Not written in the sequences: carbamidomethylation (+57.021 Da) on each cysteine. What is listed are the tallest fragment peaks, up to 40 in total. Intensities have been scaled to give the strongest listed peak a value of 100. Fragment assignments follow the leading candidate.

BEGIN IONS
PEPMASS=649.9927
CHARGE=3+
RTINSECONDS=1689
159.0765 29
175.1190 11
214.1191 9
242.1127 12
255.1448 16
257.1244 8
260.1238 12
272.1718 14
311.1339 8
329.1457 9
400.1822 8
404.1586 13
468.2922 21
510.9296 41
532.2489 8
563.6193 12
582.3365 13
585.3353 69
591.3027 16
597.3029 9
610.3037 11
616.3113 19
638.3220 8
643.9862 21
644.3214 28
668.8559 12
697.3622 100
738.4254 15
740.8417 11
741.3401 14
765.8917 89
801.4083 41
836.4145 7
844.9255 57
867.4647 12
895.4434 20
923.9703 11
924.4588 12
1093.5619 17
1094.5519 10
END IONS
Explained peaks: {"y1 +R": 175.12, "y2 +P": 272.17, "y4 +PV": 468.29, "y5 +N": 582.34, "y7 +GV": 738.43, "y8 +E": 867.46, "y10 +PE": 1093.56, "y12^2 +SR": 668.86, "y13^2 +G": 697.36, "y14^2 +H": 765.89, "y15^2 +A": 801.41, "y16^2 +S": 844.93, "y16^3": 563.62, "y17^2 +T": 895.44, "y17^3": 597.30, "y18^3 +G": 616.31, "b2 +TG": 159.08, "b3 +T": 260.12, "b15^2": 740.84, "y2-NH3": 255.14, "y16-NH3^2": 836.41, "b3-H2O": 242.11, "b4-H2O": 329.15, "b5-H2O": 400.18, "b11-H2O^2": 532.25, "parent-H2O^3": 643.99, "parent-NH3^3": 644.32, "internal VN": 214.12, "b15^2+i": 741.34}
Sequence: TGTSAHGSRPEEGVNPVPR [near certain]
Modified residues: none | Chemical formula: C80H130N28O29 | Calculated monoisotopic mass: 1946.9559 Da | Error: +0.2 ppm | Bond coverage: 14 of 18 | Protein: Peptidase M20 dimerisation domain-containing protein (Rmet_4890, Q1LDM4) | Organism: Cupriavidus metallidurans | Cleavage: one end was not made by the enzyme | Order taken from the database: S8-R9, P10-E11, G13-V14, P16-V17

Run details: Sample: Cupriavidus metallidurans CH34. Sample details: medium: Tris-buffered mineral salt medium with sodium gluconate. Protease for the digest: trypsin. The instrument was Orbitrap Exploris 480, and the fragmentation method was HCD.